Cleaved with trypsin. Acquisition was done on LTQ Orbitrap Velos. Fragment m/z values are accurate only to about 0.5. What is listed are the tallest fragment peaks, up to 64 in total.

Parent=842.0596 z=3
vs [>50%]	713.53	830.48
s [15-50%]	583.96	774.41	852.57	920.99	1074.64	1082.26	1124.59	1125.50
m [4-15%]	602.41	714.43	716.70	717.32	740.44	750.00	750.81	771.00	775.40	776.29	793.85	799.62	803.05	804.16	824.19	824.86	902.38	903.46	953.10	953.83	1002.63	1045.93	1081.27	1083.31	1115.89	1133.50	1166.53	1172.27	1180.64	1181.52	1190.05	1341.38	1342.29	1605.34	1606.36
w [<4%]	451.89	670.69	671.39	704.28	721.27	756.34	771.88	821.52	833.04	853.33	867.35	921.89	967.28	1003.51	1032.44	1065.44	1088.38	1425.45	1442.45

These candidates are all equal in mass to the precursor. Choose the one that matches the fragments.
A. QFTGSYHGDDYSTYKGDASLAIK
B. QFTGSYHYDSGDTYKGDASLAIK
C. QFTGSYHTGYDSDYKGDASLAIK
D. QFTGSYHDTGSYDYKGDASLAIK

B fits best.

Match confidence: confident, 99%
Assigned peaks:
y6: 602.41
y7: 717.32
y8: 774.41
y9: 902.38
y9²⁺: 451.89
y11: 1166.53
y11²⁺: 583.96
y14²⁺: 713.53
y15²⁺: 771.00
y16²⁺: 852.57
y17²⁺: 920.99
y18²⁺: 1002.63
y19²⁺: 1045.93
y20²⁺: 1074.64
y20³⁺: 716.70
y21³⁺: 750.81
b7: 821.52
y8-H2O: 756.34
b7-NH3: 804.16
b8-NH3: 967.28
b9-NH3: 1082.26
b22-H2O²⁺: 1180.64
y8+i: 775.40
y9+i: 903.46
b9-NH3+i: 1083.31